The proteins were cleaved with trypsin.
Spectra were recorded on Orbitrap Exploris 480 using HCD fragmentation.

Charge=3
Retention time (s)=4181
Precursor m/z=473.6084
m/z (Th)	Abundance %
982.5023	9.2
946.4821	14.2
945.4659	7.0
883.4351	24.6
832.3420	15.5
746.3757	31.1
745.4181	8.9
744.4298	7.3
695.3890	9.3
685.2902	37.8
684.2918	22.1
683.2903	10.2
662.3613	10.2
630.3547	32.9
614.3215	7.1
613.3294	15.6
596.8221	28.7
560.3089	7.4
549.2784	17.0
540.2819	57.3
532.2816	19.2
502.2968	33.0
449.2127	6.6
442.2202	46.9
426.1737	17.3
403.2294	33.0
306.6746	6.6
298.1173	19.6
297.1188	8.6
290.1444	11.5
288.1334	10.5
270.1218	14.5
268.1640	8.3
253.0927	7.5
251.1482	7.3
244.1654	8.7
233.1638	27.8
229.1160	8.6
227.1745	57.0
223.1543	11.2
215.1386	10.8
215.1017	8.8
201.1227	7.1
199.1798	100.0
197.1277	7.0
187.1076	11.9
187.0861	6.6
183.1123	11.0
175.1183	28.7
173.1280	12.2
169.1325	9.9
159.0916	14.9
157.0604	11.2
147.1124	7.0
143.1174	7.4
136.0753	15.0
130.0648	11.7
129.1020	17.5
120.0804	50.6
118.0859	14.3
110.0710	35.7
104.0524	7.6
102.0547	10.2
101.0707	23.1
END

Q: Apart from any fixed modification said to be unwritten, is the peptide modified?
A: None to report.

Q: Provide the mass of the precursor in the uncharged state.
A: Computed: 1417.803 Da. Method: (m/z − 1.00728) × 3.

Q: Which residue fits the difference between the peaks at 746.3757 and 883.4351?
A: With a residue mass of 137.0589, histidine (H) matches the gap of 137.0594.

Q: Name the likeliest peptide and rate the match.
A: LLIPVHDVGATQR, probability 99%

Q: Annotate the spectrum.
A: y(1) (175.1183); y(5) (532.2816); y(7) (746.3757); y(8) (883.4351); y(8)++ (442.2202); y(9) (982.5023); y(10)++ (540.2819); y(11)++ (596.8221); b(2) (227.1745); y(6)-NH3 (614.3215); a(2) (199.1798); int PVHD (449.2127); Imm-Q (101.0707); Imm-H (110.0710)

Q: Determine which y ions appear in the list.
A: y1, y5, y7, y8, y9, y10 and y11.

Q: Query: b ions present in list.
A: b2.

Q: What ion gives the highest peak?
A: At m/z 199.1798: a(2), corresponding to the first 2 residues (LL), charge 1+, minus CO.

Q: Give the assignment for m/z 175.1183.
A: The identity of the m/z 175.1183 peak is y(1): the last residue (R), charge 1+.